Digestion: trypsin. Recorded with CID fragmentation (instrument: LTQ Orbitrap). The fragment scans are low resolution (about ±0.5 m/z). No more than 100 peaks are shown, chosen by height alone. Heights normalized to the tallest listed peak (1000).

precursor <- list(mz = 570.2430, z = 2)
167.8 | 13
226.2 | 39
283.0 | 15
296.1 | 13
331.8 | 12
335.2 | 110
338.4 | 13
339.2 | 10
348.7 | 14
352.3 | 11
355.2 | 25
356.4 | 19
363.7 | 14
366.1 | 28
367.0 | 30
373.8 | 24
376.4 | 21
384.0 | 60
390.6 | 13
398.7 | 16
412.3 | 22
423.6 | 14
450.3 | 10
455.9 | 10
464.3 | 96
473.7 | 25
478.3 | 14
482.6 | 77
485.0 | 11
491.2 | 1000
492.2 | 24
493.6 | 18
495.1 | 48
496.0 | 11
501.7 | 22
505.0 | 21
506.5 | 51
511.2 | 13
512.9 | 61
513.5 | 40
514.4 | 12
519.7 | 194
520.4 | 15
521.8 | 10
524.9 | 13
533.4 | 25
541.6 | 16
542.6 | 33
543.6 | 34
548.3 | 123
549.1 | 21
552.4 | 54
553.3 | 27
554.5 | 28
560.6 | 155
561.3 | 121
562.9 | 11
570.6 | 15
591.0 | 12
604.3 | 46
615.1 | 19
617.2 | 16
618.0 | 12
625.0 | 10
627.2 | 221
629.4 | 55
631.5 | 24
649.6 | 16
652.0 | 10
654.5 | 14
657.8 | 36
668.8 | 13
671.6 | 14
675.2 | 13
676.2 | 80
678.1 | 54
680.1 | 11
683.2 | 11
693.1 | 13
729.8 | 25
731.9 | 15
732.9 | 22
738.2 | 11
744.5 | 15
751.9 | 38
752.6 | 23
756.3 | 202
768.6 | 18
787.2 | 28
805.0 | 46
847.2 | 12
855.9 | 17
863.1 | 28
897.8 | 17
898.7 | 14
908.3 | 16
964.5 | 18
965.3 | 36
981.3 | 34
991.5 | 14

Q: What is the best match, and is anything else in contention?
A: TGPQEYEC(cam)R - secure, 99%

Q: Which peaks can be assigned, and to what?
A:
  335.2 y2
  366.1 b4-H2O
  384.0 b4
  464.3 y3
  491.2 y7++
  495.1 b5-H2O
  496.0 b5-H2O isotope
  519.7 y8++
  561.3 p-H2O++
  627.2 y4
  676.2 b6
  756.3 y5
  787.2 b7-H2O
  965.3 b8
  981.3 y7

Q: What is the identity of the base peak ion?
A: Ion: y7++. m/z: 491.2. Corresponds to the last 7 residues (PQEYECR), charge 2+.

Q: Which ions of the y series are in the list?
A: y2, y3, y4, y5, y7 and y8.